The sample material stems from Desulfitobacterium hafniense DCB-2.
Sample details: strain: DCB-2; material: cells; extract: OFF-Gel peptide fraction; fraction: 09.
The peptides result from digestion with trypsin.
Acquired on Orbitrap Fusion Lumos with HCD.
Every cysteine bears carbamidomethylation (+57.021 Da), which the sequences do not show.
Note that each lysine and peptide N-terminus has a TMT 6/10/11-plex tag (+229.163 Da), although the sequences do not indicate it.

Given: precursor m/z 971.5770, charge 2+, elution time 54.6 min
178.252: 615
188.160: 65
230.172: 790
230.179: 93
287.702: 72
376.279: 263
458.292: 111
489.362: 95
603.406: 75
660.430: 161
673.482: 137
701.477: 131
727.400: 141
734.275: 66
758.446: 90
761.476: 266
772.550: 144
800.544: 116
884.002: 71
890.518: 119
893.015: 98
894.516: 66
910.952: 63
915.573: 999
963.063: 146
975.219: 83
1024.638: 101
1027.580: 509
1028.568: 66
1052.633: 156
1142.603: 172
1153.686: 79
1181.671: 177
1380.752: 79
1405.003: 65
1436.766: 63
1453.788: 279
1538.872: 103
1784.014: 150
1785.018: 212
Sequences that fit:
#1 NKVDHETGNIK [firm, 99%]
Modifications: only the fixed ones
Theoretical neutral mass: 1941.1252 Da
Precursor mass error: +7.3 ppm
Explained intensity: 70%
Backbone bonds with an ion: 9 of 10
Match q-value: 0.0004
From protein: Rhodanese domain protein (Dhaf_1225, B8G167)
Residues: 198-208
Protein's organism: Desulfitobacterium hafniense
Residues the ladder does not order: N1-K2
Assignments:
178.252: 615 [none]
188.160: 65 [none]
230.172: 790 [intact tag]
230.179: 93 [none]
287.702: 72 [none]
376.279: 263 [y1]
458.292: 111 [none]
489.362: 95 [y2]
603.406: 75 [y3]
660.430: 161 [y4]
673.482: 137 [a2]
701.477: 131 [b2]
727.400: 141 [b9++]
734.275: 66 [none]
758.446: 90 [none]
761.476: 266 [y5]
772.550: 144 [a3]
800.544: 116 [b3]
884.002: 71 [none]
890.518: 119 [y6]
893.015: 98 [none]
894.516: 66 [none]
910.952: 63 [none]
915.573: 999 [b4]
963.063: 146 [parent-NH3++]
975.219: 83 [none]
1024.638: 101 [a5]
1027.580: 509 [y7]
1028.568: 66 [none]
1052.633: 156 [b5]
1142.603: 172 [y8]
1153.686: 79 [a6]
1181.671: 177 [b6]
1380.752: 79 [none]
1405.003: 65 [none]
1436.766: 63 [b9-NH3]
1453.788: 279 [b9]
1538.872: 103 [none]
1784.014: 150 [none]
1785.018: 212 [none]